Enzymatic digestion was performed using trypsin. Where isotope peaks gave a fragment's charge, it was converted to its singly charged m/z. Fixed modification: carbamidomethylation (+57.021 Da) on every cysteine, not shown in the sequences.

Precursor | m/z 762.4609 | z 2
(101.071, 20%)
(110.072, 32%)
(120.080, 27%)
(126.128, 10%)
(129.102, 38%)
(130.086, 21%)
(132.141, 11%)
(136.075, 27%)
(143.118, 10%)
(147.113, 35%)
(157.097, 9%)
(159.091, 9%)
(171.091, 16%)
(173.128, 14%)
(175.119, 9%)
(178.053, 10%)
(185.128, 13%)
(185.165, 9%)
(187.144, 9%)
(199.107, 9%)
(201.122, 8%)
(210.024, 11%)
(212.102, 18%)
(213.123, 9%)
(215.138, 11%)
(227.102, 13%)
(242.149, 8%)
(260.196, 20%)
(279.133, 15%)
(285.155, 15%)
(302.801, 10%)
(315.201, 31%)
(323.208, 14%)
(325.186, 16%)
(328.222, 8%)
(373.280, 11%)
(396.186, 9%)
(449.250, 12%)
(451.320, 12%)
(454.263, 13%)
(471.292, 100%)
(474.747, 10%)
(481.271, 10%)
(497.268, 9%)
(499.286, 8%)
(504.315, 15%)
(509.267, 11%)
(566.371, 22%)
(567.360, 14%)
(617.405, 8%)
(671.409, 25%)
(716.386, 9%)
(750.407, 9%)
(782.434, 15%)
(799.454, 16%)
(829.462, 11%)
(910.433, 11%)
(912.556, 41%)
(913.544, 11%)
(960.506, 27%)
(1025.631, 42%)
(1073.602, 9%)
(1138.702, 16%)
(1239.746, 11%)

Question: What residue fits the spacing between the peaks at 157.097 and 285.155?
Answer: A difference of 128.058 is observed; it matches glutamine (Q), residue mass 128.059.

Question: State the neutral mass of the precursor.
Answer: It comes to 1522.907 Da, via (m/z − 1.00728) × 2.

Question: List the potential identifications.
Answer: VGQTLLLQSLPNLK
Probability correct: 0.99

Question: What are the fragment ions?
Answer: 147.113: y1, 260.196: y2, 471.292: y4, 671.409: y6, 799.454: y7, 912.556: y8, 1025.631: y9, 1138.702: y10, 1239.746: y11, 157.097: b2, 285.155: b3, 499.286: b5, 130.086: y1-NH3, 454.263: y4-NH3, 782.434: y7-NH3, 504.315: y9-H2O++, 481.271: b5-H2O, 129.102: a2, 173.128: int(SL-CO), 187.144: int(TL-CO), 201.122: int(SL), 212.102: int(PN), 215.138: int(TL), 242.149: int(LQ), 325.186: int(LPN), 328.222: int(TLL), 101.071: Q immonium

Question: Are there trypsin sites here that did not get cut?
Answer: No site was missed.

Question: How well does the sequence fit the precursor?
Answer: The error is -0.7 ppm, given a calculated m/z of 762.4614.

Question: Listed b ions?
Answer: b2, b3 and b5.